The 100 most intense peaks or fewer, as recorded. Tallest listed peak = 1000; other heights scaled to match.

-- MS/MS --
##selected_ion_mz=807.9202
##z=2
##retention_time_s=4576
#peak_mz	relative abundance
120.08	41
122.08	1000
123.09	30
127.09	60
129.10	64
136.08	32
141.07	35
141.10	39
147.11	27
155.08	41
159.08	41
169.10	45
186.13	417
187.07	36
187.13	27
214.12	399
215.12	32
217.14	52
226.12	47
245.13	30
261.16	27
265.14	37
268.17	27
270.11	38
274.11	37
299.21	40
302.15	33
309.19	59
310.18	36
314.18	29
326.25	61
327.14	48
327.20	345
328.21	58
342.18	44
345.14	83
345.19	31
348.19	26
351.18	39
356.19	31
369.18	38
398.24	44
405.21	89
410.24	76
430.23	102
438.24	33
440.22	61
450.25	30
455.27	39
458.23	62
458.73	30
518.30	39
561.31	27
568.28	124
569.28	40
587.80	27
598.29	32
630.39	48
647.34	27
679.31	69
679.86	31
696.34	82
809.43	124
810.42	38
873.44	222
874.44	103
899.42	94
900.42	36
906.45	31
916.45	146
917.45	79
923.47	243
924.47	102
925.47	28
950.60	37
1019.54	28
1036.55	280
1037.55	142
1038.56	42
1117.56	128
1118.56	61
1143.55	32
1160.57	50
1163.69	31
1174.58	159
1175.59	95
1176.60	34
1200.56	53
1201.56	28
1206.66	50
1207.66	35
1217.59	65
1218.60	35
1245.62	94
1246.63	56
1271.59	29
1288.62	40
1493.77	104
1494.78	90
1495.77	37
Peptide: NVLAGPFPEENK[Carbamyl]EK
Confidence: 0.85
Competing matches: something else, probability 0.15
PTMs: carbamylation on K12
Elemental formula: C71H111N19O24
Precursor mass error: +12.9 ppm
Matched intensity: 32%
Bond coverage: 7 of 13
Observed mass: 1613.826 Da
Order not fixed by the main ion series: N1-V2, P6-F7, P8-E10, N11-E13
Fragment annotation: 186.13 is a2, 214.12 is b2, 327.20 is b3, 916.45 is y7, 430.23 is y3-NH3, 899.42 is y7-NH3, 917.45 is y7 isotope, 1217.59 is y10, 129.10 is y1-H2O, 309.19 is b3-H2O, 328.21 is b3 isotope, 1200.56 is y10-NH3, 1160.57 is y9, 226.12 is internal-AGP, 398.24 is b4, 120.08 is immonium F, 1288.62 is y11, 299.21 is a3, 455.27 is b5, 900.42 is y7-NH3 isotope, 310.18 is b3-NH3, 1218.60 is y10 isotope, 438.24 is b5-NH3, 302.15 is internal-GPF, 1143.55 is y9-NH3, 215.12 is b2 isotope, 1271.59 is y11-NH3, 147.11 is y1, 187.13 is a2 isotope, 561.31 is y4

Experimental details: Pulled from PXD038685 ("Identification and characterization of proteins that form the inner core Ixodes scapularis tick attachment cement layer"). Species in the dataset: Ixodes scapularis and Oryctolagus cuniculus. Proteolysis was carried out with trypsin. Mass spectrometer used: Q Exactive HF.